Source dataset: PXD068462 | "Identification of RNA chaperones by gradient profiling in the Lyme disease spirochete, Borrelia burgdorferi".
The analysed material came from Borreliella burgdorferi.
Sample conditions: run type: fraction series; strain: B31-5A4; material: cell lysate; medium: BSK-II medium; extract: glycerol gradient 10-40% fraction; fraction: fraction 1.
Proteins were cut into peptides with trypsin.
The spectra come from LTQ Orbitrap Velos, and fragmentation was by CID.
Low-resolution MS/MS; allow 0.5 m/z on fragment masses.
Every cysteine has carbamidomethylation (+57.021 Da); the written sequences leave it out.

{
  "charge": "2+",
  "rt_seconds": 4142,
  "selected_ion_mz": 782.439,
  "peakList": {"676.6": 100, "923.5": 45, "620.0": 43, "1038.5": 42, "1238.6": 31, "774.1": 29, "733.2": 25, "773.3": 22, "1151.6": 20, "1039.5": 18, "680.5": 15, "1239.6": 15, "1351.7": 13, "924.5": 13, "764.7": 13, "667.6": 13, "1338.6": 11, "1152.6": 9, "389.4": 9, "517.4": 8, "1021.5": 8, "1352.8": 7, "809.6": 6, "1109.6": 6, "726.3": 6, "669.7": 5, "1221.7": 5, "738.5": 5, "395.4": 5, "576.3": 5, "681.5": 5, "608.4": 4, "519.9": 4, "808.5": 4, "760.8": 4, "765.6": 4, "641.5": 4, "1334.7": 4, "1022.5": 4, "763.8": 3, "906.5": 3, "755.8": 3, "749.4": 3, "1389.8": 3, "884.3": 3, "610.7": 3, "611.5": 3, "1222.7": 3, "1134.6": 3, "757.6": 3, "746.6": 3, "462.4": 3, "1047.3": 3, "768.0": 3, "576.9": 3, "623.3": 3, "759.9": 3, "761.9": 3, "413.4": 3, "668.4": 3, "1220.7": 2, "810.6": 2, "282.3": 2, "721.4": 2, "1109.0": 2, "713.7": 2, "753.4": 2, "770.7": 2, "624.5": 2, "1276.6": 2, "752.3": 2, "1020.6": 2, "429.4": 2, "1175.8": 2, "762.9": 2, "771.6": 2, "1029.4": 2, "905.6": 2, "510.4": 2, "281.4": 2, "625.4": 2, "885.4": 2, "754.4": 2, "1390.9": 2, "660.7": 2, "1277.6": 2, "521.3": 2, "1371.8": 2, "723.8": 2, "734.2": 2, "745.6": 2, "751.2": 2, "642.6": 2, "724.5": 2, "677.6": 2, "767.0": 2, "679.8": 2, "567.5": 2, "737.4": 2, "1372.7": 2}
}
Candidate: VLLSLDNEYKTLR
Confidence in the match: very high, 99%
Mods: none
Formula: C70H118N18O22
Calculated mass: 1562.8668 Da
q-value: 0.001
Source protein: Ribosome-recycling factor (frr, O51147)
Organism: Borreliella burgdorferi
Measured neutral mass: 1562.863 Da
Marked peaks: 676.6 [y11(2+)], 923.5 [y7], 620.0 [y10(2+)], 1038.5 [y8], 1238.6 [y10], 733.2 [y12(2+)], 773.3 [precursor-18(2+)], 1151.6 [y9], 1039.5 [y8 M+1], 680.5 [y5], 1239.6 [y10 M+1], 1351.7 [y11], 924.5 [y7 M+1], 667.6 [y11-18(2+)], 1152.6 [y9 M+1], 389.4 [y3], 517.4 [y4], 1021.5 [y8-17], 1352.8 [y11 M+1], 809.6 [y6], 1221.7 [y10-17], 738.5 [b7-17], 395.4 [b4-18], 681.5 [y5 M+1], 519.9 [y8(2+)], 641.5 [b6], 1334.7 [y11-17], 1022.5 [y8-17 M+1], 906.5 [y7-17], 1389.8 [b12], 1222.7 [y10-17 M+1], 1134.6 [y9-17], 462.4 [y7(2+)], 413.4 [b4], 1220.7 [y10-18], 810.6 [y6 M+1], 1020.6 [y8-18], 1175.8 [b10], 1390.9 [b12 M+1], 1371.8 [b12-18], 642.6 [b6 M+1]